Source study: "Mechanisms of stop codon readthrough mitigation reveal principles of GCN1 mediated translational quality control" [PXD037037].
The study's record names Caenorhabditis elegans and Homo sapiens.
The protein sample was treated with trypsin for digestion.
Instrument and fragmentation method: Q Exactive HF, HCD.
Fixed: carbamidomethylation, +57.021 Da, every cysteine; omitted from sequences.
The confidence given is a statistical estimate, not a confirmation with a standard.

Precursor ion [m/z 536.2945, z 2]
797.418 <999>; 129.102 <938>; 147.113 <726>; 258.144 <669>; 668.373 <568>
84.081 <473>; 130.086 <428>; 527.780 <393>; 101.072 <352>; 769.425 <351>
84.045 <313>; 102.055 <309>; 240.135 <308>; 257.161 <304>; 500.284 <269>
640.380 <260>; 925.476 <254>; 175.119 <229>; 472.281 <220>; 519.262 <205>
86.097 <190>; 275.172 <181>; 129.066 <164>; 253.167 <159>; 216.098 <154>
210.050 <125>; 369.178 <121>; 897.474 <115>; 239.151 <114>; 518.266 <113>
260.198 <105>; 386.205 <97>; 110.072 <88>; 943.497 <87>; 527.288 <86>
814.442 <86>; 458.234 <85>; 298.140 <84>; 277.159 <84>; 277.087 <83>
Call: LRETPAEQK
Probability correct: 98%
Modifications: none | Monoisotopic mass: 1070.5720 Da | Mass error: +2.3 ppm | Intensity explained: 77% | Backbone bonds with an ion: 4 of 8 | Protein's organism: Caenorhabditis elegans | Measured neutral mass: 1070.574 Da | Order not shown by the fragments: L1-T4, P5-A6
Marked peaks: y1 at 147.113; y2 at 275.172; b4 at 500.284; b6 at 668.373; b7 at 797.418; b8 at 925.476; y1-H2O at 129.102; y1-NH3 at 130.086; y2-H2O at 257.161; y2-NH3 at 258.144; y3-H2O at 386.205; b2-NH3 at 253.167; a6 at 640.380; a7 at 769.425; precursor-H2O^2+ at 527.288; precursor-NH3^2+ at 527.780; internal-PAE at 298.140; immonium E-H2O at 84.045; immonium K-NH3 at 84.081; immonium L/I at 86.097; immonium Q at 101.072; immonium E at 102.055